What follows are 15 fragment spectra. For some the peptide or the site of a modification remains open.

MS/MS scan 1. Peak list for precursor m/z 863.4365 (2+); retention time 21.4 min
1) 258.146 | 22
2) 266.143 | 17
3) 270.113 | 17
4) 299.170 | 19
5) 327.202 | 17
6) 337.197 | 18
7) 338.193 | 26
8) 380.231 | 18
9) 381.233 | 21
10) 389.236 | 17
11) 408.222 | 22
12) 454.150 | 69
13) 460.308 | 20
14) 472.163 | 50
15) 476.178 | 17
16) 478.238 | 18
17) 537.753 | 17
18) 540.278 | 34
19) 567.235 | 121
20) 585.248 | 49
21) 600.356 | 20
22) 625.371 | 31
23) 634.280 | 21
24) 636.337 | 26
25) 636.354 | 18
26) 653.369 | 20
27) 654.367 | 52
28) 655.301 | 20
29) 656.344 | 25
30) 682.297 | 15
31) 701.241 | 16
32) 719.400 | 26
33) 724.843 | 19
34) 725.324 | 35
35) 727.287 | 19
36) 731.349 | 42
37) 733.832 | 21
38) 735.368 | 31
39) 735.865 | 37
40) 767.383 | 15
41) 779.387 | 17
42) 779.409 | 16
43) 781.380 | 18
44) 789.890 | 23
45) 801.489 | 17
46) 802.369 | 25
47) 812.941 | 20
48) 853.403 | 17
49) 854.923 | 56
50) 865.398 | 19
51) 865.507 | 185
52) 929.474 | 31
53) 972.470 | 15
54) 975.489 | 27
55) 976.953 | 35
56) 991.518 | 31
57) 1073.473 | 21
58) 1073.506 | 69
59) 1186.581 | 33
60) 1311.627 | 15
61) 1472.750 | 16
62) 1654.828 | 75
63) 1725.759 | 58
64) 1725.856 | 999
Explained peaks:
precursor 1725.856
y15 1654.828
y9 1073.506
precursor-NH3++ 854.923
y13++ 735.865
b14-NH3++ 725.324
b6 540.278
y10 1186.581
y6 735.368
b7-NH3 636.337
b5-H2O 408.222
b14++ 733.832
y4 460.308
b7 653.369
b14-H2O++ 724.843
b15-H2O++ 781.380
y14++ 779.387
b9-H2O 779.409
What it could be:
1) APSVANIGSH(+57.02)C(+57.02)DLSLK - favoured, 70%

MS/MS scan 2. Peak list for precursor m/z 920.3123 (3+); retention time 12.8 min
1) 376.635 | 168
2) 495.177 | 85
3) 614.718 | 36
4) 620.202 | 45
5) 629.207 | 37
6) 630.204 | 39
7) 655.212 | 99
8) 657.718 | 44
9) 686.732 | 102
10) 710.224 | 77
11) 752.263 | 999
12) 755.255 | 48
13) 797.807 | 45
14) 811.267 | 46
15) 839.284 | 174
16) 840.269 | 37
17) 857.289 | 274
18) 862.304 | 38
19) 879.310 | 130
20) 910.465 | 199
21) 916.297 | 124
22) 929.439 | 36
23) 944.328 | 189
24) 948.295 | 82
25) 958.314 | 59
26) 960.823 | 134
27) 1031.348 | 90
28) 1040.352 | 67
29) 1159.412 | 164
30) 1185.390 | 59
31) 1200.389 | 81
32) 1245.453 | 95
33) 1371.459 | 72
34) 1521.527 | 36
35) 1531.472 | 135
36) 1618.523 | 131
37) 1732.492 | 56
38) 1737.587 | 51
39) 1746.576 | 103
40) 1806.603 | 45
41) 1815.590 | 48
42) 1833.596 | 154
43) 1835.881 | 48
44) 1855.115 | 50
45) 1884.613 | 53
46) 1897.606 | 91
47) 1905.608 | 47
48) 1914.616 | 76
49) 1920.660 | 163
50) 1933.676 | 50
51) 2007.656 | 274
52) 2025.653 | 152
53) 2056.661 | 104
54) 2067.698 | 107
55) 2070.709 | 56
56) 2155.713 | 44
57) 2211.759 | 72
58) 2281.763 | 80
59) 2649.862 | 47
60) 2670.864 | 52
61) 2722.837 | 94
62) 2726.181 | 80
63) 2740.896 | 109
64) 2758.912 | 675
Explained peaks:
y5 752.263
precursor 2758.912
b19 2007.656
b8 857.289
b9 944.328
b8-H2O 839.284
y5++ 376.635
y12 1531.472
y13 1618.523
y14 1746.576
y4 655.212
y3 495.177
y8 1200.389
b7 710.224
y11 1371.459
y7 1040.352
y16-H2O 1884.613
y15 1815.590
y10++ 657.718
y9++ 629.207
What it could be:
1) TGSC(+57.02)C(+57.02)GSFSS(-18.01)QSC(+57.02)GGGC(+57.02)C(+57.02)QPC(+57.02)C(+57.02)C(+57.02)R - uncertain, 55%
2) TGSC(+57.02)C(+57.02)GSFSSQS(-18.01)C(+57.02)GGGC(+57.02)C(+57.02)QPC(+57.02)C(+57.02)C(+57.02)R - outside chance, 25%
3) TGSC(+57.02)C(+57.02)GSFS(-18.01)SQSC(+57.02)GGGC(+57.02)C(+57.02)QPC(+57.02)C(+57.02)C(+57.02)R - outside chance, 5%
Same sequence; the site is what is uncertain.

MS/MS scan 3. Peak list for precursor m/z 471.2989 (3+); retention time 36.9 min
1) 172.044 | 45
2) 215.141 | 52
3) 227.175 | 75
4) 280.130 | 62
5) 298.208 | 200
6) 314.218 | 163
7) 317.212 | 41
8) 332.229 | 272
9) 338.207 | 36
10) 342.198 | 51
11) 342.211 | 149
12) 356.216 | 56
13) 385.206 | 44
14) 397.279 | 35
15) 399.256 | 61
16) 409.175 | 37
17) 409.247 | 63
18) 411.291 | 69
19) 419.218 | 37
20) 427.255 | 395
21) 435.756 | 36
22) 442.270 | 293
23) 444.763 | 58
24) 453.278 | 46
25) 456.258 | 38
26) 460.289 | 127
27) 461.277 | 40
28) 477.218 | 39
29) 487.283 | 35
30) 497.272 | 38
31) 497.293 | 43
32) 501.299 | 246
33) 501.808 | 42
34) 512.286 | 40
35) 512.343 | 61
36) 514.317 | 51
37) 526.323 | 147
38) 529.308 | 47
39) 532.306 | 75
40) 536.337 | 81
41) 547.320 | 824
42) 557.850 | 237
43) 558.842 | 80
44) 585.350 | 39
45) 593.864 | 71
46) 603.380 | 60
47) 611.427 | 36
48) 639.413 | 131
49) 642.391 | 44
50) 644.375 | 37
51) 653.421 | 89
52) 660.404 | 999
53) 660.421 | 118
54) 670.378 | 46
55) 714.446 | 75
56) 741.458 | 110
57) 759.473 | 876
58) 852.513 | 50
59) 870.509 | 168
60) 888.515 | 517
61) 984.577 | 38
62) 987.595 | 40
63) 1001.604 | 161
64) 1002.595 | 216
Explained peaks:
y5 660.404
y6 759.473
y4 547.320
y7 888.515
ALLE internal 427.255
y2 332.229
y8++ 501.299
y9++ 557.850
b3 298.208
y7-H2O 870.509
y2-H2O 314.218
y8 1001.604
y3 460.289
y6-H2O 741.458
b6 653.421
b2 227.175
b4 411.291
y7++ 444.763
LLE internal 356.216
y4-H2O 529.308
y5-H2O 642.391
y8-NH3 984.577
LLE-H2O internal 338.207
y7-H2O++ 435.756
What it could be:
1) LIALLEVLSQK(+57.02)K - favoured, 70%
2) LIALLEVLSQKK(+57.02) - outside chance, 5%
Same sequence; the site is what is uncertain.

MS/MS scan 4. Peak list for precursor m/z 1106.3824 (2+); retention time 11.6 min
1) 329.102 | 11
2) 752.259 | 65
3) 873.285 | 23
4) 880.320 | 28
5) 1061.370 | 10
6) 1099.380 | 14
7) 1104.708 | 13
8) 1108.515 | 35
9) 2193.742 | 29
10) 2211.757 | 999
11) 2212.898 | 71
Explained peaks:
precursor 2211.757
y5 752.259
y6 880.320
What it could be:
1) GSFSSQSC(+57.02)GGGC(+57.02)C(+57.02)QPC(+57.02)C(+57.02)C(+57.02)R - uncertain, 60%

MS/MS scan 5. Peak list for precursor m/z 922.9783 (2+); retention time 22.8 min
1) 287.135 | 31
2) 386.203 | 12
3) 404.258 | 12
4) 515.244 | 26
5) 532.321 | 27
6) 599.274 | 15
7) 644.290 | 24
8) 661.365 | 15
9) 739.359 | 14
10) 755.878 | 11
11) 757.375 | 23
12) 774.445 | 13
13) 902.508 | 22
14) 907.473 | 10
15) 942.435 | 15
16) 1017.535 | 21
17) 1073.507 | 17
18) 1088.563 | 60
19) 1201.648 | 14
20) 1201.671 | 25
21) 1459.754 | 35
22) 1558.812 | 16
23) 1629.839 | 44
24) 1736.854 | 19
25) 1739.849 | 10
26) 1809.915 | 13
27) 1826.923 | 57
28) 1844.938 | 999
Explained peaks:
precursor 1844.938
y9 1088.563
y14 1629.839
y12 1459.754
b3 287.135
y4 532.321
b5 515.244
b6 644.290
b7 757.375
y7 902.508
y8 1017.535
y13 1558.812
y5 661.365
b7-H2O 739.359
y10 1201.648
y6 774.445
b4 386.203
y3 404.258
What it could be:
1) SQAVEELADQLEQTKR - secure, 99%
Monoisotopic mass: 1843.9276 Da
Mass error: +7.8 ppm
Bond coverage: 12 of 15
Specificity: one end was not made by the enzyme

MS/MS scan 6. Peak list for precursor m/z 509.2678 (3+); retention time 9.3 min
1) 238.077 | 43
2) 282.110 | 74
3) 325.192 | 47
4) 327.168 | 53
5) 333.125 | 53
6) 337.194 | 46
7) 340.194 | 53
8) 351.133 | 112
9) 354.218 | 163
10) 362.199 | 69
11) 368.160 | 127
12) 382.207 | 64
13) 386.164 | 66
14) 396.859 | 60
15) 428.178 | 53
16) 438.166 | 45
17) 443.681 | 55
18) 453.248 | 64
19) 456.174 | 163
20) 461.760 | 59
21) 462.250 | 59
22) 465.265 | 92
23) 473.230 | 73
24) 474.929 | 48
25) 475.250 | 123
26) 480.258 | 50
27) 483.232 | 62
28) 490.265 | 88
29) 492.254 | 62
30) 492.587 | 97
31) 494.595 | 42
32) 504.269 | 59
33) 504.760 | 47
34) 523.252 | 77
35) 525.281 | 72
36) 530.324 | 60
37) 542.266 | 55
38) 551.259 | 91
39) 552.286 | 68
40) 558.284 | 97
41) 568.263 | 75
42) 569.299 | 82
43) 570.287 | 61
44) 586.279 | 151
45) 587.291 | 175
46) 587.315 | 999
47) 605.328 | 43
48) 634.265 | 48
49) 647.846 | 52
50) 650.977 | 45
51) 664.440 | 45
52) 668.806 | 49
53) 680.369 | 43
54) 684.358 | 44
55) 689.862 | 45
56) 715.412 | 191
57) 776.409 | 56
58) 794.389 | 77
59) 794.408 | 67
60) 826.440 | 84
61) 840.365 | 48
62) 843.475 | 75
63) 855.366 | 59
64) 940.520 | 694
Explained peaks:
y5 587.315
y8 940.520
y6 715.412
b5-NH3 456.174
b6 586.279
b4-H2O 368.160
a6 558.284
y4 490.265
y7-NH3 826.440
y5-H2O 569.299
b6-H2O 568.263
y7 843.475
y4-NH3 473.230
y3 362.199
b4 386.164
y5-NH3 570.287
y8-H2O++ 461.760
y8-NH3++ 462.250
PQT internal 327.168
y13+++ 480.258
y11++ 605.328
PQKPQT internal 680.369
What it could be:
1) SQTS(-18.01)SIPQKPQTNK - uncertain, 40%
2) SQT(-18.01)SSIPQKPQTNK - outside chance, 20%
3) SQTSS(-18.01)IPQKPQTNK - outside chance, 15%
4) S(-18.01)QTSSIPQKPQTNK - outside chance, 15%
Same sequence; the site is what is uncertain.

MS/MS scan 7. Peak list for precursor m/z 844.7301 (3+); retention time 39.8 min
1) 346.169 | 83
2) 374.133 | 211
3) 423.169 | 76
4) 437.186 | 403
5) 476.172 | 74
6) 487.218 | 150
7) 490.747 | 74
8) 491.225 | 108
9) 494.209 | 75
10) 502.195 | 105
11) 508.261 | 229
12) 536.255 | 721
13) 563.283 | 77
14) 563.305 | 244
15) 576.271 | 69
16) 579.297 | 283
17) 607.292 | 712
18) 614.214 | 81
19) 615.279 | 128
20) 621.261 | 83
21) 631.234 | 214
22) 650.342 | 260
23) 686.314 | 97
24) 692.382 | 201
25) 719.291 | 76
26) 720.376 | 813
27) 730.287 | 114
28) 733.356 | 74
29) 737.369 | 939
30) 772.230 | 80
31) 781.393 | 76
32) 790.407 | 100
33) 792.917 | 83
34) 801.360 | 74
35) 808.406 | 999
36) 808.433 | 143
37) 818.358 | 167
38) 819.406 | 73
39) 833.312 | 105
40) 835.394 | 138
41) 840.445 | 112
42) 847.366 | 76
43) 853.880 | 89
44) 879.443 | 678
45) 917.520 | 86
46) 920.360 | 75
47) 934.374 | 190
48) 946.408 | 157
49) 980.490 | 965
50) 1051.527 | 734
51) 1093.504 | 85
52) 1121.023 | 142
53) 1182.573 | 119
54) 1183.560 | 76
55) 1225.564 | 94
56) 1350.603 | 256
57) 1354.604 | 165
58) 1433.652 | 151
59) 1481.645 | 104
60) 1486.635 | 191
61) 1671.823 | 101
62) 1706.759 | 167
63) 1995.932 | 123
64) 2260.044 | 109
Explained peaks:
y8 808.406
y10 980.490
y7 737.369
b6 720.376
y11 1051.527
b4 536.255
b5 607.292
y9 879.443
b3 437.186
a5 579.297
y6 650.342
b11 1350.603
y5 563.305
a4 508.261
DFE(-18.01) internal 374.133
a6 692.382
b15-H2O 1706.759
LDFE(-18.01) internal 487.218
y21-H2O++ 1121.023
y12 1182.573
DFE(-18.01)Q internal 502.195
b12 1481.645
b9 1093.504
C(+57.02)YV internal 423.169
C(+57.02)YVA internal 494.209
y10++ 490.747
What it could be:
1) LC(+57.02)YVALDFE(-18.01)QEMATAASSSSLEK - uncertain, 55%
2) LC(+57.02)YVALDFEQE(-18.01)MATAASSSSLEK - outside chance, 25%
3) LC(+57.02)YVALD(-18.01)FEQEMATAASSSSLEK - outside chance, 5%
Same sequence; the site is what is uncertain.

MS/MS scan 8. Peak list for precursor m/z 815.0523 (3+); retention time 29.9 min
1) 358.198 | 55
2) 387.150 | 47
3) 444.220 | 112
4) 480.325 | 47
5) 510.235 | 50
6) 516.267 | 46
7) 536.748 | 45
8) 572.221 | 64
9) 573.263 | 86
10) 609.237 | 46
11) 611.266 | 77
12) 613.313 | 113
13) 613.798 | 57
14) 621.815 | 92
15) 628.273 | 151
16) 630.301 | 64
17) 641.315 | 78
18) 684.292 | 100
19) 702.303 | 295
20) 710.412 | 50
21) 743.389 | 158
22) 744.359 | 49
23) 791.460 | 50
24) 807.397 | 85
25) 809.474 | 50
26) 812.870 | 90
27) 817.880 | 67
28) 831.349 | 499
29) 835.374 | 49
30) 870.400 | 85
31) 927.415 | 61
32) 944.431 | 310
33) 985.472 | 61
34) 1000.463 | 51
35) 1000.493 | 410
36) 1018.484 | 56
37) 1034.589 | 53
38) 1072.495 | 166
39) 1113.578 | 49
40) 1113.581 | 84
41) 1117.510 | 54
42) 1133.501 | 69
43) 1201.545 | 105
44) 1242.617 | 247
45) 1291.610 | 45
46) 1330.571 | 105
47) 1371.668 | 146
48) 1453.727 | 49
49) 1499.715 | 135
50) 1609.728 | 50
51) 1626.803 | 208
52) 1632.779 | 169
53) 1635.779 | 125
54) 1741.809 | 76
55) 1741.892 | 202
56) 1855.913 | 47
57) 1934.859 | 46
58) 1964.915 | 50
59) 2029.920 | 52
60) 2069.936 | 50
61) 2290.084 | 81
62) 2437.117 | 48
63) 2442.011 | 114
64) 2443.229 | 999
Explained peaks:
y7 831.349
b8 1000.493
y8 944.431
y6 702.303
b10 1242.617
y9 1072.495
b6 743.389
b11 1371.668
b12 1499.715
y4 444.220
y11 1330.571
y10 1201.545
y6-H2O 684.292
b10++ 621.815
y5 573.263
b14 1741.809
b5 630.301
y8-NH3 927.415
b16++ 1000.463
b9 1113.578
EEQ internal 387.150
b4 516.267
y9++ 536.748
What it could be:
1) KMQQNIQELEEQLEEEES(-18.01)AR - uncertain, 55%
2) KMQQNIQELEEQLEEEE(-18.01)SAR - outside chance, 30%
Same sequence; the site is what is uncertain.

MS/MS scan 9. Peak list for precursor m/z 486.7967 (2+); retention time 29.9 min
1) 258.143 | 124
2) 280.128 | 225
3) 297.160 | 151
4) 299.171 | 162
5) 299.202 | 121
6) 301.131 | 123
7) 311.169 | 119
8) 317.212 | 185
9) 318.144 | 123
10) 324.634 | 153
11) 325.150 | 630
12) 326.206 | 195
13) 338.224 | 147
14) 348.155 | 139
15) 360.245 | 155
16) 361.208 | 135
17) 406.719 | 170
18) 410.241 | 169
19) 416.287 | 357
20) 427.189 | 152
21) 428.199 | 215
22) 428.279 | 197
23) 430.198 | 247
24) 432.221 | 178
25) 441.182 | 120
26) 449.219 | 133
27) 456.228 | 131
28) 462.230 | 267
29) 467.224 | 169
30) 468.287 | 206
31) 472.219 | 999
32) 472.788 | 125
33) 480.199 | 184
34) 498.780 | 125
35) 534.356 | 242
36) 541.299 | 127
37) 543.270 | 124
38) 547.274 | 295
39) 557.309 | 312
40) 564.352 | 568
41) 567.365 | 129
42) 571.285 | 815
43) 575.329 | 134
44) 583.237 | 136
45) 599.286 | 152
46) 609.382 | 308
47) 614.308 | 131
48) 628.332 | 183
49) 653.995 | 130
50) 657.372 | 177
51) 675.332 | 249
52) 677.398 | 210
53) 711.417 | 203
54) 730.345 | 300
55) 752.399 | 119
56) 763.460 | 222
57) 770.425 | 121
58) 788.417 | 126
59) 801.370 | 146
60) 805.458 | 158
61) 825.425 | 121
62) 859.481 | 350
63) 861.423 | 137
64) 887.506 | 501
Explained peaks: no ion series assigned
What it could be: unknown

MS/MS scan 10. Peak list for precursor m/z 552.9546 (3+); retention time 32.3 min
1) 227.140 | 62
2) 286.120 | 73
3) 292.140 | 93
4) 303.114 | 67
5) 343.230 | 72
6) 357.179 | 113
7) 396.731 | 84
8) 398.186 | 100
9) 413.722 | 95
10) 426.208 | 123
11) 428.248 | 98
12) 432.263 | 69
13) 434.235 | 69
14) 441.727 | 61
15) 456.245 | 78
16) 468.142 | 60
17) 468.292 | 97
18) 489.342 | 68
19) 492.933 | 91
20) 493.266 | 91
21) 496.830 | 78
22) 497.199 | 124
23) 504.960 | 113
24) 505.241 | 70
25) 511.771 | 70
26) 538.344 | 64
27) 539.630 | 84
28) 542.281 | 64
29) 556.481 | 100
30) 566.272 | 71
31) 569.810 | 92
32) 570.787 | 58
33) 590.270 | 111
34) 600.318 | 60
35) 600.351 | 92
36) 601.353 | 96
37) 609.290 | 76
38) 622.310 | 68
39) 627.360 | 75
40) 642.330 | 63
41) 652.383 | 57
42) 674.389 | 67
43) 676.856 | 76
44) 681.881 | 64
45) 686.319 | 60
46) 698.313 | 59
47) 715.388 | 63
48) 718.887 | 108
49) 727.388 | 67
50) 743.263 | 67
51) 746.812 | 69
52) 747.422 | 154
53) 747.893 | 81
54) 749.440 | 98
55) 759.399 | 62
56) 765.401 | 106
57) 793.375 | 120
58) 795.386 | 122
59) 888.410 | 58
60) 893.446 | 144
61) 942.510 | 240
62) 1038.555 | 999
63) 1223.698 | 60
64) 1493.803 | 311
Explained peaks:
y8 1038.555
y13 1493.803
y6 747.422
GGEL internal 357.179
y12++ 718.887
y5 600.351
y3 432.263
What it could be:
1) YGGELVPH(+57.02)FPAWVK - uncertain, 40%

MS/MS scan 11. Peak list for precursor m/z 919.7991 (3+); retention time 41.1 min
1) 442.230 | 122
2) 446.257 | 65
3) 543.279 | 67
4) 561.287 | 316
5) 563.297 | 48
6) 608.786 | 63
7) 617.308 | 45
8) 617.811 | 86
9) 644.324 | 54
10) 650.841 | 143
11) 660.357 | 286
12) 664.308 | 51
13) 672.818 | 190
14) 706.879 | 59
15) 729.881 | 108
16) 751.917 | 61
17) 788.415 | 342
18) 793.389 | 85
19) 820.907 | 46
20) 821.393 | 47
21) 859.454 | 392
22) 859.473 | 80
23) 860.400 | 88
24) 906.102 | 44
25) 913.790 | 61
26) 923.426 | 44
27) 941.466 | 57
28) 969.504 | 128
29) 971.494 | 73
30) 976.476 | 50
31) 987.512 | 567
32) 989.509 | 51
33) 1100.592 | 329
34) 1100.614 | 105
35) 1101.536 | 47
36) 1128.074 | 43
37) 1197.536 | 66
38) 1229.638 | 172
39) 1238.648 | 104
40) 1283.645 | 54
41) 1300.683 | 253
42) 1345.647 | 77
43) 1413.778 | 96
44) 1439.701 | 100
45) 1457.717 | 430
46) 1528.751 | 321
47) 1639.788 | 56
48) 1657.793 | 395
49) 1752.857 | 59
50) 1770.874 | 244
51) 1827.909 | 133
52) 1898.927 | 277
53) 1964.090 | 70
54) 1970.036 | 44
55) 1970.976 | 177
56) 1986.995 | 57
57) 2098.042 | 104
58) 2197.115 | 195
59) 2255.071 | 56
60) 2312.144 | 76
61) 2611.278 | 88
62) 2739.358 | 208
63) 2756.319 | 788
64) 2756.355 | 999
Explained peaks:
y8 987.512
b13 1457.717
b15 1657.793
y7 859.454
y6 788.415
y9 1100.592
b14 1528.751
y4 561.287
y5 660.357
b17 1898.927
y11 1300.683
b16 1770.874
b20 2197.115
b12++ 672.818
y10 1229.638
y11++ 650.841
y8-H2O 969.504
QIAE internal 442.230
b19 2098.042
b13-H2O 1439.701
y12 1413.778
b8 860.400
b23 2611.278
b21 2312.144
b5 543.279
y3 446.257
b11++ 608.786
precursor-H2O+++ 913.790
b16-H2O 1752.857
b17-NH3++ 941.466
b15-H2O 1639.788
b6 644.324
y11-NH3 1283.645
b12-NH3++ 664.308
b18-H2O++ 976.476
b10 1101.536
What it could be:
1) KLDGETTDLQDQIAELQAQVDE(+57.02)LK - uncertain, 55%
2) KLDGETTDLQDQIAELQAQVDELK(+57.02) - outside chance, 10%
3) KLDGETTDLQDQIAELQAQVD(+57.02)ELK - outside chance, 10%
Same sequence; the site is what is uncertain.

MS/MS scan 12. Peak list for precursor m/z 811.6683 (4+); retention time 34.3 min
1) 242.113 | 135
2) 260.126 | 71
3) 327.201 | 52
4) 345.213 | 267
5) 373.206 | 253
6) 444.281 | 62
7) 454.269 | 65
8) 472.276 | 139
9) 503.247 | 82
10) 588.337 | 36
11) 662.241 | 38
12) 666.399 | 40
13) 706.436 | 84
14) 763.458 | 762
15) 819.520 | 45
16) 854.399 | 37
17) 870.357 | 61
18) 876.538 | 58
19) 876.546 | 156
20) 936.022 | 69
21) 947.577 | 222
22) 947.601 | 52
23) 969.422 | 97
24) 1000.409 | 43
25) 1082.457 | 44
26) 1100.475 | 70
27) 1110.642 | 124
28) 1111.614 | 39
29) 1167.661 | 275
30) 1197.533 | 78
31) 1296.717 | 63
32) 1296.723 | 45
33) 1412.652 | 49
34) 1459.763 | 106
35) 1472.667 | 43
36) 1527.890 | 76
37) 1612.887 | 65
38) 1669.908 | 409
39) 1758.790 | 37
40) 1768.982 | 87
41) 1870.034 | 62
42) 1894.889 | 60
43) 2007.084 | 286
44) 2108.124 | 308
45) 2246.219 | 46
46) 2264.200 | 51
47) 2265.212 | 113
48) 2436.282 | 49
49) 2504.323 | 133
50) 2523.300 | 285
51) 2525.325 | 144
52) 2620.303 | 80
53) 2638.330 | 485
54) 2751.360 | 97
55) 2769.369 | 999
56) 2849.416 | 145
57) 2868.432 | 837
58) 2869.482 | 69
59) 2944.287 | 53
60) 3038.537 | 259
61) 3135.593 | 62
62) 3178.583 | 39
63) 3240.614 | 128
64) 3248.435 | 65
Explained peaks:
a4 345.213
b4 373.206
b5 472.276
b3-H2O 242.113
y10 1110.642
y6 706.436
b3 260.126
b5-H2O 454.269
y14 1612.887
a5 444.281
y7 819.520
What it could be:
1) TTGIVMDFGDGVTHTVPIYEGYALPHAILR - uncertain, 40%

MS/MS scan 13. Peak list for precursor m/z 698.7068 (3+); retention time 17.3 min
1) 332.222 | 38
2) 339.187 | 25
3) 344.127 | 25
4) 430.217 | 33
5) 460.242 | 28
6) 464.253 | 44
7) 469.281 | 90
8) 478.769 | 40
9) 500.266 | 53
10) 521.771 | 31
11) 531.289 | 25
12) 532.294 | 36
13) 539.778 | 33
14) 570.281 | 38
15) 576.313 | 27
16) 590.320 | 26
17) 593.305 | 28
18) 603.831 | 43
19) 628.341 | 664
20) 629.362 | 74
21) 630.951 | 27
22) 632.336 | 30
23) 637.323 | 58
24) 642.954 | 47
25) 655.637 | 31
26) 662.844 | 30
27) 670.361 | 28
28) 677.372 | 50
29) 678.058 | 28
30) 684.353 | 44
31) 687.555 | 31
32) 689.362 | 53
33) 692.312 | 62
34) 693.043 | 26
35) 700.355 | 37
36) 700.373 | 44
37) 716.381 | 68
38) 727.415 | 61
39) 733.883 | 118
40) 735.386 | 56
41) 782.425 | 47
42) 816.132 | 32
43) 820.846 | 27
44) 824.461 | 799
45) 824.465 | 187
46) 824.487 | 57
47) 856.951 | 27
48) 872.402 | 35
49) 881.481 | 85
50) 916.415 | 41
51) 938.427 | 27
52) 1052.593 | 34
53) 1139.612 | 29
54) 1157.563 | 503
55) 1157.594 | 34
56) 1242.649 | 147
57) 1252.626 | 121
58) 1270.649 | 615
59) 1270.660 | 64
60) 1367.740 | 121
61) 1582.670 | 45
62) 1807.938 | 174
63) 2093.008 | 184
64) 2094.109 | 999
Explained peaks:
precursor 2094.109
y8 824.461
y6 628.341
b12 1270.649
b11 1157.563
y17 1807.938
a12 1242.649
b12-H2O 1252.626
b14++ 733.883
y9++ 469.281
b6 716.381
y7 727.415
precursor-CH4SO+++ 677.372
b15++ 782.425
b13++ 684.353
b11-H2O++ 570.281
b10++ 521.771
y13-H2O++ 632.336
y11 1139.612
y5 531.289
What it could be:
1) ASKPM(+15.99)K(+57.02)PAASDLPVPAEGVR - outside chance, 30%

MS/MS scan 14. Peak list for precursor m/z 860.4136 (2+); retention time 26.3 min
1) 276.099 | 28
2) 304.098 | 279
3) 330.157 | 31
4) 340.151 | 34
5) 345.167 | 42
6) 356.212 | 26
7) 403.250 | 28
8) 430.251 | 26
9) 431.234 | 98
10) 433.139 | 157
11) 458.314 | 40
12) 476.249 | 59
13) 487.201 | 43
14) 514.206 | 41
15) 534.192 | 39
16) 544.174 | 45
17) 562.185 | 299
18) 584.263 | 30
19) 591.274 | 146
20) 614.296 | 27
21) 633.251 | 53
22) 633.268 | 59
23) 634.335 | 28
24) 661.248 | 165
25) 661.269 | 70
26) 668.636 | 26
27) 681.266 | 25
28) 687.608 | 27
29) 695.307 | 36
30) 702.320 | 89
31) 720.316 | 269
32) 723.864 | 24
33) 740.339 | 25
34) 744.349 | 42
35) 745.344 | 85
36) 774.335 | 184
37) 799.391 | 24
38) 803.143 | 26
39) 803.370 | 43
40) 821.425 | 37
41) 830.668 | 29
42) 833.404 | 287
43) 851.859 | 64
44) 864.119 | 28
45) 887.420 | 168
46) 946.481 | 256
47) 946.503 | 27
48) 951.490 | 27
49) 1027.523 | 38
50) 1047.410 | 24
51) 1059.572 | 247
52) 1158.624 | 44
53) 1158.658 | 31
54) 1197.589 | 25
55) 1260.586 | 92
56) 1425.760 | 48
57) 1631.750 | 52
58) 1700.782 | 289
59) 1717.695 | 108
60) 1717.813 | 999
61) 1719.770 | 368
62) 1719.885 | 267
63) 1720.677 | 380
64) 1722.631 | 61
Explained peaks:
b4 562.185
y7 833.404
b2 304.098
y6 720.316
y8 946.481
y9 1059.572
b6 774.335
b7 887.420
b5 661.248
b3 433.139
y5 591.274
y4 476.249
a5 633.251
b4-H2O 544.174
y10 1158.624
EEEV internal 487.201
a2 276.099
What it could be:
1) (+43.01)-MEEEVLLLEDQNSK - probable, 90%
Monoisotopic mass: 1718.8033 Da
Mass error: +5.4 ppm
Bond coverage: 9 of 13

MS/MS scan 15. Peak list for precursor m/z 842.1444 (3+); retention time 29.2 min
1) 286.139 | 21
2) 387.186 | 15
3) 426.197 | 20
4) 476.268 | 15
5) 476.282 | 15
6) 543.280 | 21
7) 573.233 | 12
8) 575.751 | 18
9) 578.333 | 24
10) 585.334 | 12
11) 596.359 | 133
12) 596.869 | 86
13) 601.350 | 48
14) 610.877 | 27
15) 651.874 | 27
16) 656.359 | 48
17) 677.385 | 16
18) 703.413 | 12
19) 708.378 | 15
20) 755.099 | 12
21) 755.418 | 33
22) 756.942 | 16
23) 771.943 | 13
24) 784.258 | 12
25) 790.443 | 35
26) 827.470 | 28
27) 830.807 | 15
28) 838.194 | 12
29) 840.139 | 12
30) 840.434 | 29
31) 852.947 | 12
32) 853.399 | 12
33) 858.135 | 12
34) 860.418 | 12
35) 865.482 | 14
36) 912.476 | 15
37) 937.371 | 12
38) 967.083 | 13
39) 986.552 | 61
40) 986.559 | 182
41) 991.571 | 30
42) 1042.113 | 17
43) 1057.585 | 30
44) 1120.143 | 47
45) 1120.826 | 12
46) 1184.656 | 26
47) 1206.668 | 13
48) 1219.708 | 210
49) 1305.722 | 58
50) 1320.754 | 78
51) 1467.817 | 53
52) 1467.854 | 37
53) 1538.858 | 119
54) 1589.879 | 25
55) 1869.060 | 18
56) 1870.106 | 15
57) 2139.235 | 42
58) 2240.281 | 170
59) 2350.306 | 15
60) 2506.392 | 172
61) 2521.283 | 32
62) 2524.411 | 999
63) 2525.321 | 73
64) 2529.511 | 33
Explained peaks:
precursor 2524.411
b15 1538.858
y9 986.552
b14 1467.817
b6 656.359
y22++ 1120.143
y19++ 991.571
y10 1057.585
y23++ 1184.656
b2 286.139
b5 543.280
b4-H2O 426.197
y18 1869.060
b3 387.186
y23-H2O 2350.306
y4 476.268
What it could be:
1) (+57.02)-VETGVLKPGMVVTVAPVNVTTEVK - uncertain, 40%

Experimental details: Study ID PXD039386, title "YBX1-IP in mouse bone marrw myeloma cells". The sample analysed here came from Mus musculus. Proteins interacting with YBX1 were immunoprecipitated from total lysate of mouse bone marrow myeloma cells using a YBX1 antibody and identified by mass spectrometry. Experimental condition: material: bone marrow myeloma cells; treatment: immunoprecipitation with anti-YBX1 antibody; extract: YBX1 immunoprecipitate, in-gel trypsin digest. Peptides were produced with trypsin as the protease. The fragmentation method was CID, and the measurements were made on Q Exactive HF.